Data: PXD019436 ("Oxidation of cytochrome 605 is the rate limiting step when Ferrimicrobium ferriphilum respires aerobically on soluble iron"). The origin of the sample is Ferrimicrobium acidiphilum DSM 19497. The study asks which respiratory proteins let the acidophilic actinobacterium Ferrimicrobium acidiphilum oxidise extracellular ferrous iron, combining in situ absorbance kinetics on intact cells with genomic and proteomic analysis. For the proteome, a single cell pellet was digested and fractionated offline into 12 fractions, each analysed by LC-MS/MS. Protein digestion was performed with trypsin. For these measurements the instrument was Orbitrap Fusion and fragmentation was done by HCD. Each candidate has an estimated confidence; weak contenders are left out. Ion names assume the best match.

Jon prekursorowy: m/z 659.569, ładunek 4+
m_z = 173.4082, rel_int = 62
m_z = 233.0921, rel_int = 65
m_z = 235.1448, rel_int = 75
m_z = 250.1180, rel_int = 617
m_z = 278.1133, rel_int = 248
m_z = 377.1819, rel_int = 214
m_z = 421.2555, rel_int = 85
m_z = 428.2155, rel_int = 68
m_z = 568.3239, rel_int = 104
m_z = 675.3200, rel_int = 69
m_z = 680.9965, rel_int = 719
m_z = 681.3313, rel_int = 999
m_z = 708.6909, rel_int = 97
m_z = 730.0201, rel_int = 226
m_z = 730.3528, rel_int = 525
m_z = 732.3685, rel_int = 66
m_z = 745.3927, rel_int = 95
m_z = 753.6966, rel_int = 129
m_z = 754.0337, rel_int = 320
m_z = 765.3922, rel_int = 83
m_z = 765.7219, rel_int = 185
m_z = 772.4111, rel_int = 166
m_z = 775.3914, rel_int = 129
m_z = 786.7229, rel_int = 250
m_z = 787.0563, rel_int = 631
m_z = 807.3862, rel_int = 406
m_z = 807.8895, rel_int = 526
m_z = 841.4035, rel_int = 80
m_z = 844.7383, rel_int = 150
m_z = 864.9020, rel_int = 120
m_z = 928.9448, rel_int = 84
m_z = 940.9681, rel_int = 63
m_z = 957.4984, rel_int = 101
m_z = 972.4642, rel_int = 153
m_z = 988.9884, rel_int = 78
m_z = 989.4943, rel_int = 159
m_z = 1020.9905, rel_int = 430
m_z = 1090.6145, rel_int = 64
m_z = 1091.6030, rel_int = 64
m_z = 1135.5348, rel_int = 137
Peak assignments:
mz,ion
421.2555,y3+ +VFR
568.3239,y4+ +F
772.4111,y6+ +GF
957.4984,y8+ +NA
807.3862,y13++
864.9020,y14++ +D
928.9448,y15++ +K
972.4642,y16++ +S
1020.9905,y17++ +P
680.9965,y17+++
730.0201,y18+++ +F
753.6966,y19+++ +A
786.7229,y20+++ +V
278.1133,b2+ +NY
377.1819,b3+ +V
775.3914,y13-CH4SO++
988.9884,y17-CH4SO++
675.3200,b6-NH3+
250.1180,a2+
428.2155,PSKD internal
681.3313,y17+++ M+1
730.3528,y18+++ M+1
754.0337,y19+++ M+1
787.0563,y20+++ M+1
807.8895,y13++ M+1
989.4943,y17-CH4SO++ M+1
Suggested sequence: NYVAFPSKDPQFHM(ox)NAGFFVFR
Probability: 0.99
Modified residues: oxidation on M14
Elemental formula: C125H171N31O31S
Share of listed intensity explained: 85%
Protein: Uncharacterized protein (FEAC_18960, A0A0D8FVY4)
Precursor neutral mass: 2634.247 Da
Residues the ladder does not order: N1-Y2, P10-M14, N15-A16, G17-F18, V20-R22